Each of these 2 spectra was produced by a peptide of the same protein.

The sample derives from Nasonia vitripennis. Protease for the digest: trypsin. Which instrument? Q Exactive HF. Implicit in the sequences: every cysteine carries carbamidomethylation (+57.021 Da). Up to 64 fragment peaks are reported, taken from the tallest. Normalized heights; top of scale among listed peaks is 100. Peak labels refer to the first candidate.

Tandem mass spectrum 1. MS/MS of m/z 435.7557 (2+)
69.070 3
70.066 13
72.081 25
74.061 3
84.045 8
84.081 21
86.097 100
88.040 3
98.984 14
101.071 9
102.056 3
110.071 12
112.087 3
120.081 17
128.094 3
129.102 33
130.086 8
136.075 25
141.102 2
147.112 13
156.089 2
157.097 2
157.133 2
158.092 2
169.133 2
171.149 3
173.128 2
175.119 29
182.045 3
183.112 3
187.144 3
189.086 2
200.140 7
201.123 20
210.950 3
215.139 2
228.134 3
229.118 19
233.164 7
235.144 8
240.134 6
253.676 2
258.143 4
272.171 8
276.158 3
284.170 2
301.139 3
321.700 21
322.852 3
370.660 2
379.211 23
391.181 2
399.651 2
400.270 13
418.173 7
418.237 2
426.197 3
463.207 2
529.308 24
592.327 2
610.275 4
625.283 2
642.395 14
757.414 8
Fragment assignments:
mz,ion
86.097,imm(L/I)
175.119,y1
529.308,y4
379.211,y6++
84.081,imm(K-NH3)
321.700,y5++
201.123,a2
229.118,b2
642.395,y5
400.270,y3
70.066,imm(P)
757.414,y6
84.045,imm(E-H2O)
272.171,y2
240.134,EK-H2O internal
258.143,EK internal
112.087,imm(R-NH3)
88.040,imm(D)
102.056,imm(E)
158.092,y1-NH3
Sequences that fit:
1. IDIEKPR [secure, 99%]

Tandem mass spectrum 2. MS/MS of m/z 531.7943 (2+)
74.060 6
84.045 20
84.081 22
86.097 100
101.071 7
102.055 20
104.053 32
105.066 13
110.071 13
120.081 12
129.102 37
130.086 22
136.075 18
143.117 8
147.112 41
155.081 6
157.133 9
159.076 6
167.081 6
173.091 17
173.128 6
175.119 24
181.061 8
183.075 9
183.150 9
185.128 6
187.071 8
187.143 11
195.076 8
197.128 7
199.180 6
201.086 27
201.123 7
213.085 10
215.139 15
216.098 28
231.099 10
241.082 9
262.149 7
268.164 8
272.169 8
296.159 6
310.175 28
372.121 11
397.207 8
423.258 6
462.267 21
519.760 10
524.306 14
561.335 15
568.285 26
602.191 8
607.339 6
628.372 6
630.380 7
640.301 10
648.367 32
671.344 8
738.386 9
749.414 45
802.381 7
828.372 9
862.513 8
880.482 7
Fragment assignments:
mz,ion
86.097,imm(L/I)
749.414,y7
648.367,y6
201.086,b2
175.119,y1
462.267,y4
84.045,imm(E-H2O)
102.055,a1
173.091,a2
561.335,y5
183.075,b2-H2O
397.207,b4-H2O
272.169,y5-H2O++
262.149,y2
74.060,imm(T)
296.159,b3-H2O
Sequences that fit:
1. EAITSVTVSR [secure, 99%]
Likely also present: EEMM(ox)TLYK (2+, m/z 530.74): y1 147.112, y2 310.175, y3 423.258, y4 524.306, y5 671.344, y6 802.381

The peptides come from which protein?
Sidoreflexin (A0A7M7QWC7).

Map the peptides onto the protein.
IDIEKPR (8-14), EAITSVTVSR (225-234).

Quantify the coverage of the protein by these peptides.
5% of the sequence (17 out of 323 residues).